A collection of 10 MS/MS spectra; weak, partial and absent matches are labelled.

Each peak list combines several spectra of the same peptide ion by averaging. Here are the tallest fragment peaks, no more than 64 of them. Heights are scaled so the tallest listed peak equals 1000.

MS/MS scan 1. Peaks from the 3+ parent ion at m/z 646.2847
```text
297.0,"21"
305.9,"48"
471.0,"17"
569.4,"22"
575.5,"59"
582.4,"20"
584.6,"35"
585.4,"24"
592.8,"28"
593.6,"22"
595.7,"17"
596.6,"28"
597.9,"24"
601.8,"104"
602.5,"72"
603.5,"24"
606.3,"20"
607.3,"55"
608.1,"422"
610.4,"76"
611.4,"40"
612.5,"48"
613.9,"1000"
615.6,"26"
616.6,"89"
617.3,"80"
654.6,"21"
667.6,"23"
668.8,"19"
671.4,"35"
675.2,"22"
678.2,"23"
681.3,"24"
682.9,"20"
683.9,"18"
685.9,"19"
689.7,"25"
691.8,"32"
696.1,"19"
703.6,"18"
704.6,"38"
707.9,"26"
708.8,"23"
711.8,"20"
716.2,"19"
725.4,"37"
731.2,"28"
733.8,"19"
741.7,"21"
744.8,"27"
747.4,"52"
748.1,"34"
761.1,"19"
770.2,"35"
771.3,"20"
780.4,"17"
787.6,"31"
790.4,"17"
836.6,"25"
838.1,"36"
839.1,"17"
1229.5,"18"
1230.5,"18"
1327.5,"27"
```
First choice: DRSENS(+79.97)VENTDPKHTK (confidence 65%); alternatively DRS(+79.97)ENSVENTDPKHTK (confidence 15%); alternatively DRSENSVENT(+79.97)DPKHTK (confidence 10%)
Matched peaks (first sequence): 610.4: y5; 305.9: y5²⁺; 608.1: y15³⁺; 1327.5: b11; 671.4: b6-H3PO4; 1229.5: b11-H3PO4; 615.6: b11-H3PO4²⁺; 613.9: prec-H3PO4³⁺; 611.4: y5 iso1

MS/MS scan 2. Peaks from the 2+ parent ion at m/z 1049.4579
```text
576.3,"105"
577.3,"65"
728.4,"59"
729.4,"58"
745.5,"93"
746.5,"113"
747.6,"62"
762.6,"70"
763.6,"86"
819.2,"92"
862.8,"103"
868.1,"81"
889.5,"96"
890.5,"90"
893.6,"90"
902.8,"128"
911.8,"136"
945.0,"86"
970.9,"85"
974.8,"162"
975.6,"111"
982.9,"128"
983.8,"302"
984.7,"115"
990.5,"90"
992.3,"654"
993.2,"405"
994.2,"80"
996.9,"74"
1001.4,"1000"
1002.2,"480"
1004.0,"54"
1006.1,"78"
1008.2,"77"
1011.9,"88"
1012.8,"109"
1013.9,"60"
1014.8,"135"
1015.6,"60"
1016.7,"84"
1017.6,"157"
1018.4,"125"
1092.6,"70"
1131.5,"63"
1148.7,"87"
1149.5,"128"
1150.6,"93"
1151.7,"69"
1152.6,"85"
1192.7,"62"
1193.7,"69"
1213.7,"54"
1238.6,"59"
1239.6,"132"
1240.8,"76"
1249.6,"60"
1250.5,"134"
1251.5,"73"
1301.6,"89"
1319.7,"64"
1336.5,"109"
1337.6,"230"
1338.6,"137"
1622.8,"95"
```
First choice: NYSLGNLSTGTTSQGS(+79.97)TSSR (confidence 20%); alternatively NYSLGNLSTGTTSQGSTS(+79.97)SR (confidence 20%); alternatively NYSLGNLSTGTTSQGSTSS(+79.97)R (confidence 20%); alternatively NYSLGNLSTGTTSQGST(+79.97)SSR (confidence 10%)
Matched peaks (first sequence): 889.5: y8; 1148.7: y11; 1249.6: y12; 1336.5: y13; 992.3: y19²⁺; 1131.5: y11-NH3; 1238.6: y13-H3PO4; 1319.7: y13-NH3; 983.8: y19-H2O²⁺; 745.5: b7-NH3; 1192.7: b12-NH3; 576.3: y6-H3PO4 or y12-H3PO4²⁺; 990.5: y9 or b10-NH3

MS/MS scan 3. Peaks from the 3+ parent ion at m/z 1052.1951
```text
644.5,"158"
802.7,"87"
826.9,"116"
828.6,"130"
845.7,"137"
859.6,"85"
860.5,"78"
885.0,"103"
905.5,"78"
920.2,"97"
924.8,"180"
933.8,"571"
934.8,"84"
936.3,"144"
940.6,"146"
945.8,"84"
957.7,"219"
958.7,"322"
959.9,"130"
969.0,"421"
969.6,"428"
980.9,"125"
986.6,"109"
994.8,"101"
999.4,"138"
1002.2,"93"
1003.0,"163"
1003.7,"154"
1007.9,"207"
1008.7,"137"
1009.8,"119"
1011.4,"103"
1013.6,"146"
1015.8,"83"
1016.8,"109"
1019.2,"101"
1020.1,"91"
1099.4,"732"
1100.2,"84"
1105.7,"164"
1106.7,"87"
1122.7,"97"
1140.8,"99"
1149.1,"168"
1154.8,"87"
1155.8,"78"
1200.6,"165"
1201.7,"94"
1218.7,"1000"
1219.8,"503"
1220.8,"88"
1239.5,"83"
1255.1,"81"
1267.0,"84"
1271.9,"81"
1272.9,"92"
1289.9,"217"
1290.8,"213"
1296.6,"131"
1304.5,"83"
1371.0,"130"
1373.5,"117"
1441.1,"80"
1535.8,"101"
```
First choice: TAELSPFIVFIAPT(+79.97)DQGTQTEALQQLQK (confidence 35%); alternatively TAELSPFIVFIAPTDQGT(+79.97)QTEALQQLQK (confidence 35%); alternatively TAELSPFIVFIAPTDQGTQT(+79.97)EALQQLQK (confidence 20%)
Matched peaks (first sequence): 644.5: y5; 828.6: y7; 957.7: y8; 885.0: y15²⁺; 933.8: y16²⁺; 969.0: y17²⁺; 1099.4: y19²⁺; 1371.0: y24²⁺; 859.6: b8; 958.7: b9; 1105.7: b10; 1218.7: b11; 1289.9: b12; 905.5: b16²⁺; 920.2: y17-H3PO4²⁺; 936.3: b18-H3PO4²⁺; 940.6: b9-H2O or y8-NH3; 959.9: b9 iso1; 1106.7: b10 iso1; 1219.8: b11 iso1; 1290.8: b12 iso1

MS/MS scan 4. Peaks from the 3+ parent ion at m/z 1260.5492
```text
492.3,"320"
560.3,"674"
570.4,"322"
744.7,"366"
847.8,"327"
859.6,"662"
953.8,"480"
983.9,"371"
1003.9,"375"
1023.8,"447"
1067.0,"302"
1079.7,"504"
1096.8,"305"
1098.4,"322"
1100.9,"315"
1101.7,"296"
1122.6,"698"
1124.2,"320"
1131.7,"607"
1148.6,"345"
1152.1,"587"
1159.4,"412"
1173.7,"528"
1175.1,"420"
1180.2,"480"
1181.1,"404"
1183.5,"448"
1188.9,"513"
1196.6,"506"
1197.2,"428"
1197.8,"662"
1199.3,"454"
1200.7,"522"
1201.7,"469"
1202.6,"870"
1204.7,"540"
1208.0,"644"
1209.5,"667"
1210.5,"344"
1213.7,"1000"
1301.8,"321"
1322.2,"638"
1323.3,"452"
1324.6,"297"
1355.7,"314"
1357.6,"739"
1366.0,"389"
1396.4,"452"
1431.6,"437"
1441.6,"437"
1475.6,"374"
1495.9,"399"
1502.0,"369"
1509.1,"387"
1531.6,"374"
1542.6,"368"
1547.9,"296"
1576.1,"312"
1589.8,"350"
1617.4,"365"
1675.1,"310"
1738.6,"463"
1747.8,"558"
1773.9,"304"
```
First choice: (+42.01)-S(+79.97)TK(+42.01)EETFNNENDIEGNTEEIVDTFDALGLNEK (confidence 40%); alternatively (+42.01)-STK(+42.01)EET(+79.97)FNNENDIEGNTEEIVDTFDALGLNEK (confidence 20%); alternatively (+42.01)-ST(+79.97)K(+42.01)EETFNNENDIEGNTEEIVDTFDALGLNEK (confidence 15%); alternatively (+42.01)-ST(+79.97)KEETFNNENDIEGNTEEIVDTFDALGLNEK(+42.01) (confidence 5%)
Matched peaks (first sequence): 560.3: y5; 1173.7: b19²⁺; 1475.6: b12-H3PO4; 859.6: y8 or b14-H3PO4²⁺

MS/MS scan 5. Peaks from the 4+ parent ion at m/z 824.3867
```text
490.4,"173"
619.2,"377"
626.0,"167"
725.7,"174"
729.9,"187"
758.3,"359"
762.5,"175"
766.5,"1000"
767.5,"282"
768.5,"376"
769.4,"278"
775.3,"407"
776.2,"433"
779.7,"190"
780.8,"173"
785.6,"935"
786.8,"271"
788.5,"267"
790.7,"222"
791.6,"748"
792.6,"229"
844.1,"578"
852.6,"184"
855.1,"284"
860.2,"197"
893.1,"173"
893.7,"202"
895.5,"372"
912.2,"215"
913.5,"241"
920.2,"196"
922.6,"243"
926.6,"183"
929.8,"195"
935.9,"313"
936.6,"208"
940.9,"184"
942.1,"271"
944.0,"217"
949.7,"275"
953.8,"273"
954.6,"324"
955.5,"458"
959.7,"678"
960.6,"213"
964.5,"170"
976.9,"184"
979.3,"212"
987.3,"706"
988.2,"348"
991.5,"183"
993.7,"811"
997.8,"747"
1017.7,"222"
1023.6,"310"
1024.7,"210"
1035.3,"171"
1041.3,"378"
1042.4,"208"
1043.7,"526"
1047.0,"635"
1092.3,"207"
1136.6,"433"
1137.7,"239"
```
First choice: SRSPGSPVGEGTGS(+79.97)PPKWQIGEQEFEALMR (confidence 65%); alternatively SRSPGS(+79.97)PVGEGTGSPPKWQIGEQEFEALMR (confidence 5%); alternatively SRSPGSPVGEGT(+79.97)GSPPKWQIGEQEFEALMR (confidence 5%); alternatively SRS(+79.97)PGSPVGEGTGSPPKWQIGEQEFEALMR (confidence 5%)
Matched peaks (first sequence): 490.4: y4; 766.5: y6; 895.5: y7; 1023.6: y8; 1092.3: y18²⁺; 768.5: b8; 954.6: b10; 987.3: b19²⁺; 1043.7: b20²⁺; 1136.6: b22²⁺; 758.3: b22³⁺; 844.1: b24³⁺; 935.9: b26³⁺; 959.7: b27³⁺; 767.5: y6 iso1; 1024.7: y8 iso1

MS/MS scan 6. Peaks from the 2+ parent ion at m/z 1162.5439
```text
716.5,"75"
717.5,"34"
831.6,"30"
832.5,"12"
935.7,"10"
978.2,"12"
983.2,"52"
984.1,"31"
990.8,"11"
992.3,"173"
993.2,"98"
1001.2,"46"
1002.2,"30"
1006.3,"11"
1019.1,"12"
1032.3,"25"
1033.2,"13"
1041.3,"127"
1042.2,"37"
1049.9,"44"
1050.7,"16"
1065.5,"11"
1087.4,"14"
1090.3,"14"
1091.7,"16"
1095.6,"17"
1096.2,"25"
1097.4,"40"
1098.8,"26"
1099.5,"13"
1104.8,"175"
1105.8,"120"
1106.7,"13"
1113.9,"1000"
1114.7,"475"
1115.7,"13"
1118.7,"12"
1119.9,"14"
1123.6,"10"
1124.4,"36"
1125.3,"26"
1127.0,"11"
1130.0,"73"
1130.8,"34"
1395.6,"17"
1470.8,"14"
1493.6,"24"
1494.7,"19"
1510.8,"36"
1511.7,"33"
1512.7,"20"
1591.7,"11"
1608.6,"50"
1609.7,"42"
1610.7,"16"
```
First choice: KSES(+79.97)VNEHATSKDDPVYIPK (confidence 45%); alternatively KS(+79.97)ESVNEHATSKDDPVYIPK (confidence 15%); alternatively KSESVNEHATS(+79.97)KDDPVYIPK (confidence 15%); alternatively KSESVNEHAT(+79.97)SKDDPVYIPK (confidence 10%)
Matched peaks (first sequence): 716.5: y6; 831.6: y7; 1098.8: y19²⁺; 1493.6: b13; 1608.6: b14; 1041.3: b18²⁺; 1065.5: b10-H3PO4; 1395.6: b13-H3PO4; 1510.8: b14-H3PO4; 992.3: b18-H3PO4²⁺; 1113.9: prec-H3PO4²⁺; 717.5: y6 iso1; 832.5: y7 iso1; 1494.7: b13 iso1; 1511.7: b14-H3PO4 iso1; 1609.7: b14 iso1

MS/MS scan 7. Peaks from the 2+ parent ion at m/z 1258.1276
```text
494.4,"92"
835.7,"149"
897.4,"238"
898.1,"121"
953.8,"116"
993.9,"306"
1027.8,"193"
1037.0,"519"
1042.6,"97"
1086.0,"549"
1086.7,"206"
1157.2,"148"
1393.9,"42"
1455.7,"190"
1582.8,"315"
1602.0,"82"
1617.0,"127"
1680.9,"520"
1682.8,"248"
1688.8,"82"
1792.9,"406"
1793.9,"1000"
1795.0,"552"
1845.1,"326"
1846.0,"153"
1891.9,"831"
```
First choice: TLLPSLPLPEGWSSHLDTLGSKS(+79.97) (confidence 15%); alternatively TLLPSLPLPEGWS(+79.97)SHLDTLGSKS (confidence 15%); alternatively TLLPSLPLPEGWSS(+79.97)HLDTLGSKS (confidence 10%); alternatively TLLPSLPLPEGWSSHLDTLGS(+79.97)KS (confidence 10%)
Matched peaks (first sequence): 1680.9: y15; 1793.9: y16; 835.7: b8; 1582.8: y15-H3PO4; 1792.9: y17-H3PO4; 953.8: y18-H3PO4²⁺; 993.9: y18-H2O²⁺; 494.4: b5-H2O; 897.4: y17-H3PO4²⁺ or y16²⁺; 1795.0: y16 iso1

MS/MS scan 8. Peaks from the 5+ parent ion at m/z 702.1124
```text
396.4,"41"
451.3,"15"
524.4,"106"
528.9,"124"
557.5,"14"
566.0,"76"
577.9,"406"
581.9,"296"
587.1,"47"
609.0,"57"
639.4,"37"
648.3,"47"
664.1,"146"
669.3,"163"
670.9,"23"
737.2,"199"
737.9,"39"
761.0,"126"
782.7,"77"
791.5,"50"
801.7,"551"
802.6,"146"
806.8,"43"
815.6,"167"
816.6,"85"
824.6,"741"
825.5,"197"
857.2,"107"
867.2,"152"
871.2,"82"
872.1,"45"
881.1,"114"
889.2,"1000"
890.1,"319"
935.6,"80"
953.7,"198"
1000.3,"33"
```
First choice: SLHLKET(+79.97)PKDENEEEEENLDEGENVDKEK (confidence 75%); alternatively S(+79.97)LHLKETPKDENEEEEENLDEGENVDKEK (confidence 15%)
Matched peaks (first sequence): 524.4: y9²⁺; 581.9: y10²⁺; 824.6: y14²⁺; 953.7: y16²⁺; 451.3: b4; 737.2: b12²⁺; 801.7: b13²⁺; 577.9: b14³⁺; 791.5: b7-H3PO4; 396.4: b7-H3PO4²⁺; 857.2: b14-H2O²⁺ or b14-NH3²⁺; 889.2: y15²⁺ or b7

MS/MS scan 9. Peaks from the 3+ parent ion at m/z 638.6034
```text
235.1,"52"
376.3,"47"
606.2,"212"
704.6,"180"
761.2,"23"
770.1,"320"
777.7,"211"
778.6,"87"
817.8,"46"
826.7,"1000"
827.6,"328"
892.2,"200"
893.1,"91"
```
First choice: MMLMVNNEKES(+79.97)NHEK (confidence 90%)
Matched peaks: 704.6: y11²⁺; 770.1: y12²⁺; 826.7: y13²⁺; 892.2: y14²⁺; 376.3: b3; 777.7: y13-H3PO4²⁺; 235.1: a2

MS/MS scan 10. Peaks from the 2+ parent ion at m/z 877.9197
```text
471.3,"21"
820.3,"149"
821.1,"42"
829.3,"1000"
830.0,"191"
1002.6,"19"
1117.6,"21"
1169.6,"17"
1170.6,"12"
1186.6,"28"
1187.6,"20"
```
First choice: PGSTKS(+79.97)DTKLENEIR (confidence 60%); alternatively PGS(+79.97)TKSDTKLENEIR (confidence 15%); alternatively PGST(+79.97)KSDTKLENEIR (confidence 10%)
From protein: DNA/RNA-binding protein ALBA2 (ALBA2, Q8IDN4)
Residues: 2-16
Matched peaks (first sequence): 1002.6: y8; 1117.6: y9; 471.3: b5; 1186.6: y10-H3PO4; 820.3: y14-H2O²⁺; 829.3: prec-H3PO4²⁺; 1187.6: y10-H3PO4 iso1

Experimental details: This one is from Plasmodium falciparum. Fragmentation type: CID. The fragment scans are low resolution (about ±0.5 m/z).